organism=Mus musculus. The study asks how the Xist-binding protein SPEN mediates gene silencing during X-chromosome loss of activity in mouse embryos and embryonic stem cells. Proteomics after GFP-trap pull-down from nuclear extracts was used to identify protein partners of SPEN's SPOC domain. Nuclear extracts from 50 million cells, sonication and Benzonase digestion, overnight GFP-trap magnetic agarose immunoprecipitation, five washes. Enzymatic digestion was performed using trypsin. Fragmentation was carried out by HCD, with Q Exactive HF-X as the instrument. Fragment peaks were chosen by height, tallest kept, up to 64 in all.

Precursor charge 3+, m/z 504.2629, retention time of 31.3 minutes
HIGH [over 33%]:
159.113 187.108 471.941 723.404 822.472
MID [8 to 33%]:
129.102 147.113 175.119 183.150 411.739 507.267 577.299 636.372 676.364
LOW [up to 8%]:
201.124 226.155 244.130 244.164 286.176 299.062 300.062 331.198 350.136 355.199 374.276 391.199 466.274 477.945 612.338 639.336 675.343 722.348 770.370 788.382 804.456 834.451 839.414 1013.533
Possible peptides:
  EASPLPKEVNDSPK (highly likely, 90%)
Modifications: none | Monoisotopic mass: 1509.7675 Da | Mass error: -0.4 ppm | Explained intensity: 25% | Cleavages seen: 6 of 13
Peak labels: {"129.102": "y1-H2O", "147.113": "y1", "226.155": "y2-H2O", "244.164": "y2", "331.198": "y3", "507.267": "y9++", "577.299": "b6-H2O", "612.338": "y11++", "723.404": "b7", "770.370": "y7-H2O", "788.382": "y7", "1013.533": "y9"}
Further peaks fit a co-eluting peptide: SVVSFDKVK/2 at m/z 504.79, with b2 187.108, b3 286.176, y3 374.276, y5 636.372, y7 822.472